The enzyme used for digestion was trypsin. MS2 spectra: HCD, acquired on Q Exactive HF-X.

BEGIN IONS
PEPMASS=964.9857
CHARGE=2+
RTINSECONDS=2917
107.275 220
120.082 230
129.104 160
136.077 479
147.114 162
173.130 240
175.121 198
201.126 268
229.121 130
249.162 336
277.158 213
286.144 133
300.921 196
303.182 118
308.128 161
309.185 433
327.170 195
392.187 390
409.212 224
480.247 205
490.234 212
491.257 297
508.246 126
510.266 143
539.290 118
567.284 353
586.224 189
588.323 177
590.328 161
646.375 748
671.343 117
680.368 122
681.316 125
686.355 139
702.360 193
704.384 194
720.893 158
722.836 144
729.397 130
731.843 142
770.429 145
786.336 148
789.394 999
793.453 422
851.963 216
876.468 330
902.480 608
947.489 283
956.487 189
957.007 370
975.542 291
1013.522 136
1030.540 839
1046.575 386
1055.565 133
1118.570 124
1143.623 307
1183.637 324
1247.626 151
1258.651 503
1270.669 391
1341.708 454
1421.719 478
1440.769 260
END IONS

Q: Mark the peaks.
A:
- y1, 175.121
- y2, 303.182
- y6, 702.360
- y7, 789.394
- y8, 902.480
- y9, 1030.540
- y10, 1143.623
- y11, 1258.651
- y12, 1421.719
- b2, 201.126
- b5, 508.246
- b7, 786.336
- y9-NH3, 1013.522
- b4-H2O, 327.170
- b5-H2O, 490.234
- a2, 173.130
- internal GEV, 286.144
- internal SGY, 308.128
- internal YDI, 392.187
- Imm-Y, 136.077

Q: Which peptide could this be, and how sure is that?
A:
* SLSGYYDIQISNGEVQR [99%]

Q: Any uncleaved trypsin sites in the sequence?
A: Missed sites: 0.

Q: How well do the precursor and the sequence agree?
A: We calculate m/z 964.9711, so the error is +15.2 ppm.